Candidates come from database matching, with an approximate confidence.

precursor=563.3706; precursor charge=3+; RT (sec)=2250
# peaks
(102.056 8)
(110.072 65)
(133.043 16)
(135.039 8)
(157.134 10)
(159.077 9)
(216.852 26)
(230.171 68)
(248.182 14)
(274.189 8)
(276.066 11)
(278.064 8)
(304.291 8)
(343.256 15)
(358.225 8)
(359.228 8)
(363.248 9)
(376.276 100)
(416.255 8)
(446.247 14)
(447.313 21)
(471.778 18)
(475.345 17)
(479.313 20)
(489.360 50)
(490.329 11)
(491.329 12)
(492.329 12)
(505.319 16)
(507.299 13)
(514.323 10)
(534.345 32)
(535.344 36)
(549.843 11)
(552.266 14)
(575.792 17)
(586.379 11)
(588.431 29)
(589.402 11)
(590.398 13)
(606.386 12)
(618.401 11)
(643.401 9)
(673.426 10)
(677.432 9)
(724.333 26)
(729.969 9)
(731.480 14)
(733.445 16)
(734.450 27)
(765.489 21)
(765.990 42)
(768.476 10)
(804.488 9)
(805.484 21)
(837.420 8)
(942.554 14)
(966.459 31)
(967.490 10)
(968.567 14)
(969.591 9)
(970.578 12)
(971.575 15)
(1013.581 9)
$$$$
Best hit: [+229.1629]-LK[+229.1629]QELLEK[+229.1629] (prob. 0.98)
Modified residues: a TMT 6/10/11-plex tag on the N-terminus, a TMT 6/10/11-plex tag on K2 and a TMT 6/10/11-plex tag on K8
Precursor mass error: +2.8 ppm
Explained intensity: 25%
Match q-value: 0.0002
Protein's organism: Rattus norvegicus
Order not shown by the fragments: K2-E4
Fragment matches: 102.056 (imm(E)); 230.171 (tag ion); 343.256 (b1); 376.276 (y1); 479.313 (b4++); 505.319 (y2); 618.401 (y3); 673.426 (y7++); 731.480 (y4); 970.578 (y6-H2O); 971.575 (y6-H2O M+1)

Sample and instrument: Derived from Rattus norvegicus. Experimental condition: material: adenohypophysis; multiplexed conditions: negative control and GnRH (gonadorelin) treated. The digestion used trypsin. The measurements used Q Exactive HF as the mass spectrometer and HCD for fragmentation.